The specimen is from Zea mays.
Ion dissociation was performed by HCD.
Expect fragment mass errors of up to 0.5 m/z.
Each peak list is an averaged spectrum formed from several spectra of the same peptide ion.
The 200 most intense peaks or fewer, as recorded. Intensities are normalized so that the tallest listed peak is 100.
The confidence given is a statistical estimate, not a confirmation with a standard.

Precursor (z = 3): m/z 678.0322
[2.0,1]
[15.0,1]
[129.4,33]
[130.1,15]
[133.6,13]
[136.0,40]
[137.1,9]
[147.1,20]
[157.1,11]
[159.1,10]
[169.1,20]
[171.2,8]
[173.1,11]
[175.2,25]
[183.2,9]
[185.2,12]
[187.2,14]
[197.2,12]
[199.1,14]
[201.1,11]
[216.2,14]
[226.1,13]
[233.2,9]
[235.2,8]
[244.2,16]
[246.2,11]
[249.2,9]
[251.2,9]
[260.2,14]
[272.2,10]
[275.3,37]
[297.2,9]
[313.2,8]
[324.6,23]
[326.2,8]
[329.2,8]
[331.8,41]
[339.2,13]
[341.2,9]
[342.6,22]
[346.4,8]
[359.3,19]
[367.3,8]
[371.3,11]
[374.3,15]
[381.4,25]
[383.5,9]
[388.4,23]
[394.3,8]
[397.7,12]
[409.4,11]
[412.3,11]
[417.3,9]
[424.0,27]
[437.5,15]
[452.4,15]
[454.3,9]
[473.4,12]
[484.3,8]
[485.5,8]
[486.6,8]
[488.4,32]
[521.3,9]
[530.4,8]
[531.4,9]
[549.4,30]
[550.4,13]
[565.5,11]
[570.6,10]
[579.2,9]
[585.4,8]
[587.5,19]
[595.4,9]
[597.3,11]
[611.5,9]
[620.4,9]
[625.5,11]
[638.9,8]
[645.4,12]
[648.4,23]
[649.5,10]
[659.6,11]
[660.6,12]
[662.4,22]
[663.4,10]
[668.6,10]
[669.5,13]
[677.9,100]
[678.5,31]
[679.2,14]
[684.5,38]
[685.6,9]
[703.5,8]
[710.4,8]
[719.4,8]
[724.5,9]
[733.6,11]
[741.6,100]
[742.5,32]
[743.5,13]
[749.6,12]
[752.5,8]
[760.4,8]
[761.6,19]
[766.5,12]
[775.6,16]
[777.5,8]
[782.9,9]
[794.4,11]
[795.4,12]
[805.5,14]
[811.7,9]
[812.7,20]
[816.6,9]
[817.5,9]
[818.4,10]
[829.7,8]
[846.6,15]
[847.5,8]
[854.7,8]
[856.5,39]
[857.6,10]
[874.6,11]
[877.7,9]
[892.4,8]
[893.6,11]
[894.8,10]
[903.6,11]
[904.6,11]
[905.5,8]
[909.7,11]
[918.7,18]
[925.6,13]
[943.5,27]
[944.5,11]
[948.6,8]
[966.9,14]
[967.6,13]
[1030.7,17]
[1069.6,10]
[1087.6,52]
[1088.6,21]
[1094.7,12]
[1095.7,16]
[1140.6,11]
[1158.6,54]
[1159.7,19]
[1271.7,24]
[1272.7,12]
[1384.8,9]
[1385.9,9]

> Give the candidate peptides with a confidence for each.
VPGASVHLLAGSSDGPVELAR (99%)

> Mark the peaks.
* 157.1 = y(1)-H2O
* 175.2 = y(1)
* 197.2 = b(2)
* 246.2 = y(2)
* 359.3 = y(3)
* 381.4 = b(8)++
* 412.3 = b(5)
* 473.4 = b(10)++
* 488.4 = y(4)
* 587.5 = y(5)
* 648.4 = b(7)
* 649.5 = b(7) iso1
* 684.5 = y(6)
* 685.6 = y(6) iso1
* 724.5 = y(7)-NH3
* 741.6 = y(7)
* 742.5 = y(7) iso1
* 761.6 = b(8) or y(15)++
* 854.7 = y(17)++
* 856.5 = y(8)
* 857.6 = y(8) iso1
* 874.6 = b(9)
* 918.7 = y(19)++
* 943.5 = y(9)
* 944.5 = y(9) iso1
* 1030.7 = y(10)
* 1087.6 = y(11)
* 1088.6 = y(11) iso1
* 1158.6 = y(12)
* 1159.7 = y(12) iso1
* 1271.7 = y(13)
* 1272.7 = y(13) iso1
* 1384.8 = y(14)
* 1385.9 = y(14) iso1

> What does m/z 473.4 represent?
The ion at m/z 473.4 is b(10)++, corresponding to the first 10 residues (VPGASVHLLA), charge 2+.